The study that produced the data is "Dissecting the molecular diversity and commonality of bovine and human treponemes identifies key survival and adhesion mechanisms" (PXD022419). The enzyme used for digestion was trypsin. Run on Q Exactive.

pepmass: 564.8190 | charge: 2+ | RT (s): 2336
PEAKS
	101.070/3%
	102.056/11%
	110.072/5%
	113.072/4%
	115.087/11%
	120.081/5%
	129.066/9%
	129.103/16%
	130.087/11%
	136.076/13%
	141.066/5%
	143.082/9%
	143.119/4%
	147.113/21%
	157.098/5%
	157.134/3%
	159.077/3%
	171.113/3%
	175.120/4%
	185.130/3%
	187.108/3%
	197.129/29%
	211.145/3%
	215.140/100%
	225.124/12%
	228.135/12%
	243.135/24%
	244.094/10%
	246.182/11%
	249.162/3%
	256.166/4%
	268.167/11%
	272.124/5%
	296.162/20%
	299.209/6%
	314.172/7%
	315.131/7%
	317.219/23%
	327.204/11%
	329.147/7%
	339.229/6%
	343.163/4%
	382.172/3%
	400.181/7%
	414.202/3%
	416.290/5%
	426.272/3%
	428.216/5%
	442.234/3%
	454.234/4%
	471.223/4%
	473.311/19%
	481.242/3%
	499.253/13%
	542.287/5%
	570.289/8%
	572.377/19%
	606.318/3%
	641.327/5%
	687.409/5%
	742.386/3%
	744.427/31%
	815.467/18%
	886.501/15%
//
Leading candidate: ELAAGDVGVAVK
Chance of being right: 0.99
Modified residues: none; Theoretical neutral mass: 1127.6186 Da; Precursor error: +4.3 ppm; Share of listed intensity explained: 75%; Cleavages seen: 10 of 11; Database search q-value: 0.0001; Neutral mass: 1127.623 Da; Residues the ladder does not order: E1-L2
What each peak is: 101.07 int(AG-CO), 102.06 a1, 115.09 int(AA-CO), 129.07 int(AG), 129.10 y1-H2O, 130.09 y1-NH3, 143.08 int(AA), 143.12 int(VA-CO), 147.11 y1, 157.10 int(VG), 157.13 int(LA-CO), 171.11 int(VA), 185.13 int(LA), 215.14 a2, 225.12 b2-H2O, 228.14 int(GVA), 243.14 b2, 244.09 int(AGD), 246.18 y2, 256.17 int(LAA), 272.12 int(GDV), 296.16 b3-H2O, 299.21 y3-H2O, 314.17 b3, 315.13 int(AAGD), 317.22 y3, 327.20 int(VGVA), 329.15 int(GDVG), 343.16 int(AGDV), 416.29 y4, 442.23 b5, 473.31 y5, 572.38 y6, 687.41 y7, 744.43 y8, 815.47 y9, 886.50 y10